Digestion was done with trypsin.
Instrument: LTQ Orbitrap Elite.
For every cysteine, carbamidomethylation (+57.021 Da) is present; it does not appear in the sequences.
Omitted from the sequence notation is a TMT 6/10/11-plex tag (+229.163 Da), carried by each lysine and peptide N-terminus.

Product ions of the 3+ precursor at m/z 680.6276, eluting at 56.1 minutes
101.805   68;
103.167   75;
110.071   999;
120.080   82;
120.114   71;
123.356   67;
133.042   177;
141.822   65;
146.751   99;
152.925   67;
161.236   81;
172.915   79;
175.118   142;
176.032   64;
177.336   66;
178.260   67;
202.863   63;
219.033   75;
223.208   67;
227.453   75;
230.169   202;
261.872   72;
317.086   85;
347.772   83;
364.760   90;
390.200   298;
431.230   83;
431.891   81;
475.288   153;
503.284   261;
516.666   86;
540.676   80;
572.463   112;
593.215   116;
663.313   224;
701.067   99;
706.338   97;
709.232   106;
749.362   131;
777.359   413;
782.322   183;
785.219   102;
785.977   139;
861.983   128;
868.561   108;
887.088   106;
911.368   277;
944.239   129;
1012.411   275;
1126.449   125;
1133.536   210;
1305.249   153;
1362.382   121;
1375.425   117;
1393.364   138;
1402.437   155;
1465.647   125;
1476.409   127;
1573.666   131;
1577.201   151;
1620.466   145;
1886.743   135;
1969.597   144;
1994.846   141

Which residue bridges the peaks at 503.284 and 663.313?
The interval measures 160.029 and matches cysteine (C) with carbamidomethylation, residue mass 160.031.

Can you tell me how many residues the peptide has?
Length: 14 residues.

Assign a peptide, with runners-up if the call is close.
1. CICNHNTEGNFCER: high, 99%

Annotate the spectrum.
| m/z | ion |
|---|---|
| 110.071 | Imm-H |
| 777.359 | b4 |
| 390.200 | b1 |
| 911.368 | y7 |
| 1012.411 | y8 |
| 503.284 | b2 |
| 663.313 | b3 |
| 230.169 | whole tag |
| 782.322 | y6 |
| 133.042 | Imm-C(cam) |
| 475.288 | a2 |
| 175.118 | y1 |
| 749.362 | a4 |
| 1126.449 | y9 |
| 120.080 | Imm-F |

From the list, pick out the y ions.
y1, y6, y7, y8 and y9.

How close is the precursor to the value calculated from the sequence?
Calculated m/z 680.6276 implies an error of 0.0 ppm.